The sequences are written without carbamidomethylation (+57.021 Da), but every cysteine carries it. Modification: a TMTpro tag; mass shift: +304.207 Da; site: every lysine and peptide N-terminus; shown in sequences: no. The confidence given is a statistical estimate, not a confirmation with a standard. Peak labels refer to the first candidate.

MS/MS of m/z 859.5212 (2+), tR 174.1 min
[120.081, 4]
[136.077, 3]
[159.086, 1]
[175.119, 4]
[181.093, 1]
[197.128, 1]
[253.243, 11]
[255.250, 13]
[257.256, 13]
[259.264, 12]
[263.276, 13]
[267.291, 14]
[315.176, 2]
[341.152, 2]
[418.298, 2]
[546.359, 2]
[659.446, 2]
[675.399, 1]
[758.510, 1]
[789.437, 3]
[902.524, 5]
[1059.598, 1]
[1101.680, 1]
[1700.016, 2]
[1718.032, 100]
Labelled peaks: y1 +R 175.119; y9 1059.598; b1 +I 418.298; b2 +Q 546.359; b3 +I 659.446; b4 +V 758.510; b7 +TEI 1101.680; precursor 1718.032
Top candidate: IQIVTEIISEIR - highly likely, 90%
PTMs: only the fixed ones | Chemical formula: C71[13C]7H137N17[15N]2O23 | Calculated mass: 1717.0310 Da | Bond coverage: 6 of 11 | Residues whose order the peaks leave open: T5-I7, I8-I11

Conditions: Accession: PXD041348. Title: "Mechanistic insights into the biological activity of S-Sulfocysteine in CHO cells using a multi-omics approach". This one is from Cricetulus griseus. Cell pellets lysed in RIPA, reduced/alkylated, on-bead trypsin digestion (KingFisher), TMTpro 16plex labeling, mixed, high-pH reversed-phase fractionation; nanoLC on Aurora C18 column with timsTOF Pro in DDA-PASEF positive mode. Experimental condition: run type: fraction series; strain: CHO-K1 GS; material: cells; extract: tryptic peptides, high pH reversed-phase fraction; fraction: fraction 3. The proteins were cleaved with trypsin. Acquired on timsTOF Pro.